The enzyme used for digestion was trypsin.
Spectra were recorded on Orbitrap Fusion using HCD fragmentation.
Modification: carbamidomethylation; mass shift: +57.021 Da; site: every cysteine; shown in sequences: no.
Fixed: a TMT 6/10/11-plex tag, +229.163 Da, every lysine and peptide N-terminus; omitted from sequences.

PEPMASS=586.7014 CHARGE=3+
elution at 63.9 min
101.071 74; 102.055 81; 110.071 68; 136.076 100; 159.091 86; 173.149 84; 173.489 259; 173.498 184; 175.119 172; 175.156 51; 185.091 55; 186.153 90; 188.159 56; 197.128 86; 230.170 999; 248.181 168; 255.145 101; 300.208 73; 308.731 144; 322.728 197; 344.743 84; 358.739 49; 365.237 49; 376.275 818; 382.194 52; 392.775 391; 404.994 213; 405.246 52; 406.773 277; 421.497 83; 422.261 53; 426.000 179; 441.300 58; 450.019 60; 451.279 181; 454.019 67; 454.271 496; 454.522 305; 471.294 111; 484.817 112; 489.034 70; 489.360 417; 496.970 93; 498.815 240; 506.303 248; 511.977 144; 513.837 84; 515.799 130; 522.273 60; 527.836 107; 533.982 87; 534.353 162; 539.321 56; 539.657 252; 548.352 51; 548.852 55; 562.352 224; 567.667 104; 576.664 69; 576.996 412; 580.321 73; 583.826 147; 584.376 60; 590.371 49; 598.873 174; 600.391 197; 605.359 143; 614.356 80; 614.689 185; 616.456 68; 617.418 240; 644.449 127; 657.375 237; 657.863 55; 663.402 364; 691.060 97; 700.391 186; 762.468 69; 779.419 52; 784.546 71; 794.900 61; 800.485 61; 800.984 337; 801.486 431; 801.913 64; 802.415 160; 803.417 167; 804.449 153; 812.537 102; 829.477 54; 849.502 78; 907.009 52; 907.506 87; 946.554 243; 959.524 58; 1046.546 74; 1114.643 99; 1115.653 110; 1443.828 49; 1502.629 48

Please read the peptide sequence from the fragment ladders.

The precursor's neutral mass is 1757.082 Da, given m/z 586.7014 and charge 3+.

Reading the y ions from the C-terminus, with water plus a proton (19.018) as the start:
y1 376.275: +357.257 = K(+229.16)
y2 562.352: +186.077 = W
y3 663.402: +101.050 = T
y4 762.468: +99.066 = V
y5 849.502: +87.034 = S
y6 946.554: +97.052 = P
y8 1114.643: +168.089 = maybe A + P; order not shown
Between the last y ion and the whole peptide (MH+): 643.45 = maybe G + K(+229.16), after taking off the terminal +229.16; order not shown

b series, read from the N-terminus, starting from a proton (1.007):
b2 644.449: +643.442 = maybe G + K(+229.16), after taking off the terminal +229.16; order not shown
b4 812.537: +168.088 = maybe A + P; order not shown

Partial sequence: [643.442][168.088]PSVTWK.

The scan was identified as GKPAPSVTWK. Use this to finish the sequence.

[TMT6plex]-GK[TMT6plex] accounts for the 643.442 gap (calc. 643.442).
PA accounts for the 168.088 gap (calc. 168.090).
Whole peptide: calculated 1757.081 Da, measured 1757.082.

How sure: very high, 99%
Matched peaks:
159.091 → Imm-W
230.170 → whole tag
322.728 → b2++
376.275 → y1
406.773 → b4++
498.815 → b6++
548.352 → b7++
548.852 → b7++ M+1
562.352 → y2
598.873 → b8++
616.456 → a2
644.449 → b2
663.402 → y3
762.468 → y4
784.546 → a4
812.537 → b4
849.502 → y5
946.554 → y6
1114.643 → y8
1115.653 → y8 M+1